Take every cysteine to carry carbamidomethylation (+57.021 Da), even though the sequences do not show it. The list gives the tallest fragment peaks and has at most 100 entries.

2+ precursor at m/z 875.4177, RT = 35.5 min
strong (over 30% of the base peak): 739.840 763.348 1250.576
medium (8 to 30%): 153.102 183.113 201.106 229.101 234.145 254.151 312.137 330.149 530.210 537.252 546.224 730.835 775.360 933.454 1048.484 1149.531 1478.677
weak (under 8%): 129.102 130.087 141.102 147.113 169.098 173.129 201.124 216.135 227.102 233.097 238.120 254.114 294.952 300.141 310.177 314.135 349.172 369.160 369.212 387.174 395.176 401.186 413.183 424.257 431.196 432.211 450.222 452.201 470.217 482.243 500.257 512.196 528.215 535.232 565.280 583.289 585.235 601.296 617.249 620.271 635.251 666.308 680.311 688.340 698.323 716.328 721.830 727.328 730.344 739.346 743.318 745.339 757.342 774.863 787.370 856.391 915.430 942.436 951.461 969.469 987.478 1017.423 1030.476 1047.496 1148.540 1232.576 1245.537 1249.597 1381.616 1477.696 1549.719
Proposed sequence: LSAPMTTN(deam)GLPESTDSK
Probability correct: 99%
Other possibilities: n/a
Molecular formula: C72H120N18O30S
Calculated mass: 1748.8138 Da
Precursor mass error: +4.0 ppm
Protein: Serine/threonine-protein phosphatase 4 regulatory subunit 2 (PPP4R2, Q9NY27)
Position in protein: 184-200
Measured neutral mass: 1748.821 Da
Interpreted peaks:
763.348  y7
739.840  y14²⁺
1250.576  y12
933.454  y9
1149.531  y11
1048.484  y10
730.835  y14-H2O²⁺
183.113  b2-H2O
537.252  y5
229.101  PM internal
201.106  PM-CO internal
234.145  y2
330.149  PMT internal
254.151  b3-H2O
546.224  PMTTN(deam) internal
775.360  y15²⁺
1478.677  y14
530.210  PESTD internal
312.137  PMT-H2O internal
745.339  y7-H2O
1381.616  y13
349.172  y3
450.222  y4
169.098  AP internal
201.124  b2
129.102  y1-H2O
431.196  PMTT internal
401.186  APMT internal
1232.576  y12-H2O
147.113  y1
482.243  b5-H2O
969.469  b10-H2O
987.478  b10
500.257  b5
216.135  y2-H2O
1030.476  y10-H2O
300.141  APM internal
233.097  MT internal
856.391  b9-H2O
227.102  PE internal
1549.719  y15
369.212  b4
583.289  b6-H2O
173.129  a2
432.211  y4-H2O
314.135  PES internal
130.087  y1-NH3
601.296  b6
141.102  AP-CO internal

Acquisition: The sample derives from Homo sapiens. Ions fragmented via HCD.